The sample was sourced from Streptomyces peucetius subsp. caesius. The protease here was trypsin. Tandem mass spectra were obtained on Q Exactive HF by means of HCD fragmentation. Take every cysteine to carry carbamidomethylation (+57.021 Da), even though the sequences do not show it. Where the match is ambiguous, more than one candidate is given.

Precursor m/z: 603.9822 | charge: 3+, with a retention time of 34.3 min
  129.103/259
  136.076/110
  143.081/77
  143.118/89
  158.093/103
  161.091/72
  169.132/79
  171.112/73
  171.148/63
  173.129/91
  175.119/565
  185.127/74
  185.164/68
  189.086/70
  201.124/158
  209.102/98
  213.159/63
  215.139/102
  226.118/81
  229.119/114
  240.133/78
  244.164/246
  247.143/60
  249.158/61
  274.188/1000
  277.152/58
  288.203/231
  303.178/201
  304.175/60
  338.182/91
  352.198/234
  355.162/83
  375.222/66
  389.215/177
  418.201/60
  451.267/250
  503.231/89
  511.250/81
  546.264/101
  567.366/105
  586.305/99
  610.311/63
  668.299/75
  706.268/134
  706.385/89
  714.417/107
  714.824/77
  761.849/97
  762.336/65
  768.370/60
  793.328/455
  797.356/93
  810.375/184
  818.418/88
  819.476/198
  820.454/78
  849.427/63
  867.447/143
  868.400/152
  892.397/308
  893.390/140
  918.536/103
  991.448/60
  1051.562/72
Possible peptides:
- ITHVPTGIVVSCQNER	possible, 50%
- LTHVPTGIVVSCQNER	possible, 50%
These differ only by I and L, which have the same mass.
Explained peaks (best match): 158.093: y1-NH3, 175.119: y1, 215.139: b2, 338.182: int(THV), 352.198: b3, 418.201: y3, 451.267: b4, 546.264: y4, 706.385: b7, 793.328: y6, 818.418: b15^2, 819.476: b8, 892.397: y7, 918.536: b9